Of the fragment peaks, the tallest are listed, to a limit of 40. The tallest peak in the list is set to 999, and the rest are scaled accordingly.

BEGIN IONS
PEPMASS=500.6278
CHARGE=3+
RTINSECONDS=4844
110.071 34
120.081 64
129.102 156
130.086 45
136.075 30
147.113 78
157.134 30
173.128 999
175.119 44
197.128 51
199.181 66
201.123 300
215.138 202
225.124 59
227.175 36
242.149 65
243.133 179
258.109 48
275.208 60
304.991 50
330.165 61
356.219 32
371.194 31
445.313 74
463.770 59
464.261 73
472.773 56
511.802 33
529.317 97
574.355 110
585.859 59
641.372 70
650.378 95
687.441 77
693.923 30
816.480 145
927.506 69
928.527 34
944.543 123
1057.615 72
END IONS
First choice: SLELLQEIEGLKK
Est. probability: 99%
PTMs: none; Explained intensity: 90%; Bonds covered: 10 of 12; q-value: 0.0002; Observed mass: 1498.862 Da
Peak annotations: 147.113: y1 | 275.208: y2 | 445.313: y4 | 574.355: y5 | 687.441: y6 | 816.480: y7 | 944.543: y8 | 472.773: y8^2 | 1057.615: y9 | 529.317: y9^2 | 585.859: y10^2 | 650.378: y11^2 | 201.123: b2 | 330.165: b3 | 129.102: y1-H2O | 130.086: y1-NH3 | 927.506: y8-NH3 | 463.770: y8-H2O^2 | 464.261: y8-NH3^2 | 641.372: y11-H2O^2 | 173.128: a2 | 199.181: int. LL-CO | 215.138: int. LE-CO | 225.124: int. LE-H2O | 227.175: int. LL | 242.149: int. LQ | 243.133: int. LE | 258.109: int. QE | 356.219: int. LEL | 371.194: int. LQE

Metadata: Enzyme used for proteolysis: trypsin. Instrument: Q Exactive HF-X (fragmentation by HCD).